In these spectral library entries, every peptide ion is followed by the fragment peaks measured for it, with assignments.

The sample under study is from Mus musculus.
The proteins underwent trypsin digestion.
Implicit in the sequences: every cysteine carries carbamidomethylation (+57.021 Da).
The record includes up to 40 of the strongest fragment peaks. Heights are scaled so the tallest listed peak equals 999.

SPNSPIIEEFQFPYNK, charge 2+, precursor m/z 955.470
117.966	86	?
120.081	192	imm. F
157.097	364	a2+
183.149	163	internal-PI-CO
185.093	293	b2+
205.316	100	?
211.146	141	internal-PI
212.104	146	internal-PN
261.157	253	y2+
281.125	104	b3-H2O+
299.136	376	b3+
315.849	87	?
323.911	156	?
358.175	187	a4+
368.159	148	b4-H2O+
386.165	404	b4+
397.213	93	?
418.984	84	?
476.986	126	?
504.248	92	y4-NH3+
521.272	999	y4+
596.305	217	b6+
597.291	185	?
668.342	343	y5+
681.289	91	?
709.389	139	b7+
763.388	150	?
842.405	95	?
911.956	143	y15++
943.474	145	y7+
968.488	130	?
1004.521	143	?
1120.242	93	?
1167.294	99	?
1201.551	468	y9+
1242.568	143	?
1314.629	296	y10+
1427.721	137	y11+
1524.759	667	y12+
1611.783	159	y13+
Probability correct: 0.99